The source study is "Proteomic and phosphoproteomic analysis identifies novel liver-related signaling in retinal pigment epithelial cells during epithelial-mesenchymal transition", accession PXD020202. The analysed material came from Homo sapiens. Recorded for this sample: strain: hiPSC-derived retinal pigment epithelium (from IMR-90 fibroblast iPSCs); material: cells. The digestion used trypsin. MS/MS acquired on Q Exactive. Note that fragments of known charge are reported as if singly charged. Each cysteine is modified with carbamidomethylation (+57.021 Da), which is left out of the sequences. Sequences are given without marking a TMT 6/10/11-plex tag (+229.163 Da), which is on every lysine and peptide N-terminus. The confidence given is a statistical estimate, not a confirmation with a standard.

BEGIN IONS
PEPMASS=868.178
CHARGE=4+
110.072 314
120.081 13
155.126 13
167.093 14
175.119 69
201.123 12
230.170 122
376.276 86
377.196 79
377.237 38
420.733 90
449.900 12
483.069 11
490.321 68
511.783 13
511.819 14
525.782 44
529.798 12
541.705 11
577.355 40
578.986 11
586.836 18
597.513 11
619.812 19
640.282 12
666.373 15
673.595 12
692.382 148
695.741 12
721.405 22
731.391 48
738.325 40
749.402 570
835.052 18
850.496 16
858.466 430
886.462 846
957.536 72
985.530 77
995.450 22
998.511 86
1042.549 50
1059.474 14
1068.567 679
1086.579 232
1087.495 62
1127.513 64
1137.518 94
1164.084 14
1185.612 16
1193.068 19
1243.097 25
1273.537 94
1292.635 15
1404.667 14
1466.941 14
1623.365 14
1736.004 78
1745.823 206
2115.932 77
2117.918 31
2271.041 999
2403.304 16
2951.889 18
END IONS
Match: FLSN(deam)GHVTIPGQQDKDMFQETMEAMR (99%)
Chemical formula: C144[13C]8H239N37[15N]2O47S3
Cleavages seen: 15 of 25
Protein: Myosin-9 (MYH9, P35579)
Neutral mass: 3468.683 Da
Order not fixed by the main ion series: G11-D14, K15-D16, M17-E20, T21-E23, A24-M25
Assigned peaks:
110.072: H immonium
120.081: F immonium
175.119: y1
201.123: LS internal
230.170: intact tag
377.196: y3
377.237: b1
490.321: b2
577.355: b3
692.382: b4
721.405: a5
731.391: b5-H2O
738.325: y6
749.402: b5
858.466: a6
886.462: b6
957.536: a7
985.530: b7
1068.567: b8-H2O
1086.579: b8
1087.495: y16++
1127.513: y17-NH3++
1243.097: y19++
1273.537: y10
1292.635: y20++
1745.823: y12
2271.041: y17